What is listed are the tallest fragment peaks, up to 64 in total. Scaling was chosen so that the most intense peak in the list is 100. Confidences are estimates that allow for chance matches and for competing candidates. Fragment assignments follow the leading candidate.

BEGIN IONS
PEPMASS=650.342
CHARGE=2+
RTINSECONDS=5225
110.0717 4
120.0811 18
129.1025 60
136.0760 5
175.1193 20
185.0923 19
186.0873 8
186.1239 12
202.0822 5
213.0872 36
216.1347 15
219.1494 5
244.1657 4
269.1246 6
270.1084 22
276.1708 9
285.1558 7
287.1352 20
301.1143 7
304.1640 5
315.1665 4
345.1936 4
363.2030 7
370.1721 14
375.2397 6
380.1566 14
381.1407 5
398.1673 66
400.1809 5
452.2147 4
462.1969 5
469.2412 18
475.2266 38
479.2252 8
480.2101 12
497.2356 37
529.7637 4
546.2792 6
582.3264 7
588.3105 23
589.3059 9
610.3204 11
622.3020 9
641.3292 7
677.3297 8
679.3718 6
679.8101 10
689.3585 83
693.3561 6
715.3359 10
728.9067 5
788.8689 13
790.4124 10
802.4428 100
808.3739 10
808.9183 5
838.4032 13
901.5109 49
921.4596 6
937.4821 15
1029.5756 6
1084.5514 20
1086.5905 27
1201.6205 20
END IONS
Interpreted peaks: y1 +R = 175.1193, y5 = 677.3297, y6 +I = 790.4124, y7 +F = 937.4821, y7^2 = 469.2412, y8 +F = 1084.5514, b2 +SK = 216.1347, b3 +F = 363.2030, b3-H2O = 345.1936, imm. F = 120.0811
Top hit: SKFFIEEMIR (90%)
Calculated mass: 1298.6693 Da; Explained intensity: 13%; Backbone bonds with an ion: 5 of 9; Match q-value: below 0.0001; Protein match: UDP-glucose 4-epimerase (Gale, Q8R059); Protein positions: 159-168

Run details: Sample source (organism): Mus musculus. Experimental condition: genotype: wild type; health: healthy. Digested with trypsin. Fragmentation: HCD; instrument: Q Exactive HF-X.